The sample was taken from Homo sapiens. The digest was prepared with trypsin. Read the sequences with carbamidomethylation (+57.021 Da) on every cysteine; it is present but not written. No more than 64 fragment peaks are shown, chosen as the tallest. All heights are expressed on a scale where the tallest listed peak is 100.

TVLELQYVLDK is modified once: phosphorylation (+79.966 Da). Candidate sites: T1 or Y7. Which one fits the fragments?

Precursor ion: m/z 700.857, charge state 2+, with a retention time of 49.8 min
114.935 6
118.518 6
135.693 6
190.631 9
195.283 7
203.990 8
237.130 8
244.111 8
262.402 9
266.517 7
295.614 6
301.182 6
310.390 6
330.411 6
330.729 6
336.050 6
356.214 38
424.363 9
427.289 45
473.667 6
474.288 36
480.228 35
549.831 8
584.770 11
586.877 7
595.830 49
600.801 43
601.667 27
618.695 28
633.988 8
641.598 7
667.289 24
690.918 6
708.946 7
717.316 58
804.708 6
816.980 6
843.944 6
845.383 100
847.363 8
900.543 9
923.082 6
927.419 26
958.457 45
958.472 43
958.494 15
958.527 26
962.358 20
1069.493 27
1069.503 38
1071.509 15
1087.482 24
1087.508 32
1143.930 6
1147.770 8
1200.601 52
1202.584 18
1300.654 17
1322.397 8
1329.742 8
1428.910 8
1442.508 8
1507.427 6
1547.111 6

The site is Y7: TVLELQY(ph)VLDK. Modification at Y7 explains y(5) at 717.316, y(6) at 845.383 and y(9) at 1200.601; modification at T1 does not.

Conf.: confident
Labelled peaks:
474.288 → y(4)
717.316 → y(5)
845.383 → y(6)
958.457 → y(7)
1087.508 → y(8)
1200.601 → y(9)
600.801 → y(9)^2
927.419 → b(7)
1069.493 → y(8)-H2O